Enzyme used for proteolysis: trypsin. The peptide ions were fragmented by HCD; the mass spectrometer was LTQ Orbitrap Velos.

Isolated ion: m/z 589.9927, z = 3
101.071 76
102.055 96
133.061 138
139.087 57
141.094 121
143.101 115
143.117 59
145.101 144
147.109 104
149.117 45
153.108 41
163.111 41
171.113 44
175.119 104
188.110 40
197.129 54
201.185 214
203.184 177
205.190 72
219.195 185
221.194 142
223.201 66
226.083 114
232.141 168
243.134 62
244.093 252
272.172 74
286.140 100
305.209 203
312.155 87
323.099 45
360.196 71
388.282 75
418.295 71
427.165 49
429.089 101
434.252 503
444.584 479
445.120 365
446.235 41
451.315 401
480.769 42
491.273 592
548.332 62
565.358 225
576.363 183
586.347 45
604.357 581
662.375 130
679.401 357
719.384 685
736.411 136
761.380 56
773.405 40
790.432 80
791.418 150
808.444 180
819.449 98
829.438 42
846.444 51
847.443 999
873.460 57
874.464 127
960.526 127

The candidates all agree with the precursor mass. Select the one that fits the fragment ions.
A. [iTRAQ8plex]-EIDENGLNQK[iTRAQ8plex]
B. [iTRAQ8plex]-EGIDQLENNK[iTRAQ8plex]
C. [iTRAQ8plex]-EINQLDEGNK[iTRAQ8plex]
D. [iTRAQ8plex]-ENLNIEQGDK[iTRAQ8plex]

Answer: B

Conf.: confident, 99%
Interpreted peaks: 847.443 b5, 719.384 b4, 491.273 b2, 604.357 b3, 434.252 b1, 451.315 y1, 679.401 y3, 244.093 DQ internal, 565.358 y2, 305.209 intact tag, 576.363 a3, 808.444 y4, 791.418 y4-NH3, 662.375 y3-NH3, 960.526 b6, 286.140 GID internal, 819.449 a5, 102.055 imm. E, 790.432 y4-H2O, 101.071 imm. Q, 243.134 LE internal, 548.332 y2-NH3, 143.117 GI-CO internal, 586.347 b3-H2O, 171.113 GI internal, 829.438 b5-H2O